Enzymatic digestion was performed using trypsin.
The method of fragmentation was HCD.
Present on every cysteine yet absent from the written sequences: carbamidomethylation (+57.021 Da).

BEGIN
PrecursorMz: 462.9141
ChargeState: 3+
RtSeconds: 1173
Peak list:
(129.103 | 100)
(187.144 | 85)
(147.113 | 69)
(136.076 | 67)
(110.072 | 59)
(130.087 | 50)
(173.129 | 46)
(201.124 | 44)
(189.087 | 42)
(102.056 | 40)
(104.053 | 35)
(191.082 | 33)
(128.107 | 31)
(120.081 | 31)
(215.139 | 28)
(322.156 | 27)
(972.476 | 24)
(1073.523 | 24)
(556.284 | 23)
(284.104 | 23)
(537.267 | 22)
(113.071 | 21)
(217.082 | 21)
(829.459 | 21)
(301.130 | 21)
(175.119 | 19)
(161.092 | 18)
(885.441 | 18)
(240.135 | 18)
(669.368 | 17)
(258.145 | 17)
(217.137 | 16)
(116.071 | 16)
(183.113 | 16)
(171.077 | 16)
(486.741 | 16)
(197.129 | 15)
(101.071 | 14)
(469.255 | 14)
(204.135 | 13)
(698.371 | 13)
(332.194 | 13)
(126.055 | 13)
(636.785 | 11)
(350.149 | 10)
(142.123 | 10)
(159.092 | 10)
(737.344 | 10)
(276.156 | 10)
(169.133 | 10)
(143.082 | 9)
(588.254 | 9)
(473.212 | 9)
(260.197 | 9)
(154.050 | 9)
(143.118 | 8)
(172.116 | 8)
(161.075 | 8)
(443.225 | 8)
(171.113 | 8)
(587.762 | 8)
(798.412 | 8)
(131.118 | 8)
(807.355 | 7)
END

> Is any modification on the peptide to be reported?
No modification to report.

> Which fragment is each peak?
101.071 imm Q | 102.056 imm E | 110.072 imm H | 129.103 y1-H2O | 130.087 y1-NH3 | 147.113 y1 | 173.129 a2 | 183.113 b2-H2O | 201.124 b2 | 204.135 y2 | 332.194 y3 | 443.225 y8(2+) | 469.255 y4 | 486.741 y9(2+) | 537.267 y10(2+) | 556.284 y5 | 669.368 y6 | 798.412 y7 | 885.441 y8 | 972.476 y9 | 1073.523 y10

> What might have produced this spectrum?
VTITSSELSHQGK
Confidence in the match: secure

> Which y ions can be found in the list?
y1, y2, y3, y4, y5, y6, y7, y8, y9 and y10.

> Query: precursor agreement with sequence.
m/z (calc) = 462.9123; error = +3.9 ppm.